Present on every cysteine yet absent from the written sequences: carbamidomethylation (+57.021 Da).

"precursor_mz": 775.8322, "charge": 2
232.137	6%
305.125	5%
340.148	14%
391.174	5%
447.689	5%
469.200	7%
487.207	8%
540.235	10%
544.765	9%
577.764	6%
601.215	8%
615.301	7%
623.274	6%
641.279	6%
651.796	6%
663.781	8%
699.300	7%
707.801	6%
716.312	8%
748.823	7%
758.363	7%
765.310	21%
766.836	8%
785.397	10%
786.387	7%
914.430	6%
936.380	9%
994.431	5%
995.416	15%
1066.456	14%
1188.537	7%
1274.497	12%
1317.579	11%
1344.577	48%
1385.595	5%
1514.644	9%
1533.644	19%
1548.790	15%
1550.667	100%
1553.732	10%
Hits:
  SKDHFGLEGDEEST	probable
Molecular formula: C64H95N17O28
Cleavages seen: 5 of 13
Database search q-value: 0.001
Species: Homo sapiens
Measured neutral mass: 1549.650 Da
Specificity: one end was not made by the enzyme
What each peak is: 663.781 [b12-18^2+], 707.801 [b13-17^2+], 716.312 [b13^2+], 766.836 [precursor-18^2+], 785.397 [b7], 914.430 [b8], 936.380 [y9], 1344.577 [b12], 1550.667 [precursor]

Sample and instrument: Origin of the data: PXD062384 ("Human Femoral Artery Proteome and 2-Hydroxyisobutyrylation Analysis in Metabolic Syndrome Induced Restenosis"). Organism: Homo sapiens. The proteins were cleaved with trypsin. The mass spectrometer was timsTOF Pro. The software merged each recognised isotope cluster into one peak at charge 1.